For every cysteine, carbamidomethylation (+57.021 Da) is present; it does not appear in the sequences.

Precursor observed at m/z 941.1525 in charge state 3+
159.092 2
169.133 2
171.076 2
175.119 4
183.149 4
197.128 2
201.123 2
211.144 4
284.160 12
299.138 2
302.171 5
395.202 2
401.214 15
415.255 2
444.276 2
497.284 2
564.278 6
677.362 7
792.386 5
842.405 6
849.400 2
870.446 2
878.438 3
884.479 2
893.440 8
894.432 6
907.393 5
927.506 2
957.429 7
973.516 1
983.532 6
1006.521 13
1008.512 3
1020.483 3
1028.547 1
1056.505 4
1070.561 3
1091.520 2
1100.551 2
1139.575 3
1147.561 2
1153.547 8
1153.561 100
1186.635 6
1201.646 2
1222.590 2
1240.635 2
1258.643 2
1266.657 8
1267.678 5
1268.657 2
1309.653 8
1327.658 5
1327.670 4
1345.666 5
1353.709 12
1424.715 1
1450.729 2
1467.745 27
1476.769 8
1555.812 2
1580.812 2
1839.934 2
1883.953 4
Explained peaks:
1153.547	y9
1476.769	y12
957.429	y7
842.405	y6
983.532	b8
1345.666	b12
175.119	y1
1327.670	b12-H2O
1056.505	y8
1139.575	b10-H2O
1070.561	b9
870.446	b7
1555.812	b14
497.284	b4
1258.643	b11
1240.635	b11-H2O
1222.590	y21-H2O++
1424.715	b13-H2O
Interpretation: VIFHPEFLSSTSPLLPVDYEEFVR
Confidence: secure, 99%
Modifications: none
Elemental formula: C134H197N29O38
Calculated monoisotopic mass: 2820.4374 Da
Mass error: -0.6 ppm
Bonds covered: 12 of 23
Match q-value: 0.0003
Protein: Glycogen [starch] synthase, muscle (GYS1, P13807)
Residues: 475-498
Organism: Homo sapiens

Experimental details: Material from Homo sapiens was analysed. The protease used was trypsin. Acquired on Q Exactive.